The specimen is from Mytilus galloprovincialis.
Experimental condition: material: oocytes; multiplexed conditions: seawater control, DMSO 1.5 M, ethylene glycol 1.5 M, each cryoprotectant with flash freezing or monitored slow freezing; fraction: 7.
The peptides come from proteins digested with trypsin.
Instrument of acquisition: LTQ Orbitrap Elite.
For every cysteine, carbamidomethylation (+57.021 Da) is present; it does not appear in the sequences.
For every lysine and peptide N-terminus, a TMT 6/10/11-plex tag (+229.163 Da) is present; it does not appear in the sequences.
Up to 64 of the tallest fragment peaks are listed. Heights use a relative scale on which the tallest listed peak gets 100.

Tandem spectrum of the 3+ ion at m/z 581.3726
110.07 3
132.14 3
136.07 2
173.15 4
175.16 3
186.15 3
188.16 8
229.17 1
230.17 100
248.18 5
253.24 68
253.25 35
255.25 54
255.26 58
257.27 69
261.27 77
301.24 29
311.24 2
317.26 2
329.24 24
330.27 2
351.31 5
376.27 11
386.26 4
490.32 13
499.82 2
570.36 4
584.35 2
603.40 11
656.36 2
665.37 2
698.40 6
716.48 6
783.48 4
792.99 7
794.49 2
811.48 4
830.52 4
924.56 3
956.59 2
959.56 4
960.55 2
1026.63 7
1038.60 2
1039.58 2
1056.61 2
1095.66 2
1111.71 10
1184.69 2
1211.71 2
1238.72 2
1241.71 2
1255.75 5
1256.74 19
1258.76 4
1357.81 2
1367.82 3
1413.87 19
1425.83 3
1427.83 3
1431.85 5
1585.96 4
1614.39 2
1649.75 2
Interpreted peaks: 376.27 (y1 +K), 490.32 (y2 +N), 603.40 (y3 +L), 716.48 (y4 +L), 830.52 (y5 +N), 959.56 (y6 +E), 1413.87 (y8 +PK), 329.24 (b1 +V), 1026.63 (b5), 570.36 (b6++ +L), 301.24 (a1), 230.17 (intact tag)
Leading candidate: VPKENLLNK 0.99
Calculated mass: 1741.1070 Da; Error: -6.3 ppm; Share of listed intensity explained: 31%; Bond coverage: 7 of 8; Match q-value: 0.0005; Protein match: Acyl-coenzyme A oxidase (MGAL_10B014494, A0A8B6F498); Position in protein: 292-300; Protein's organism: Mytilus galloprovincialis; Residues the ladder does not order: P2-K3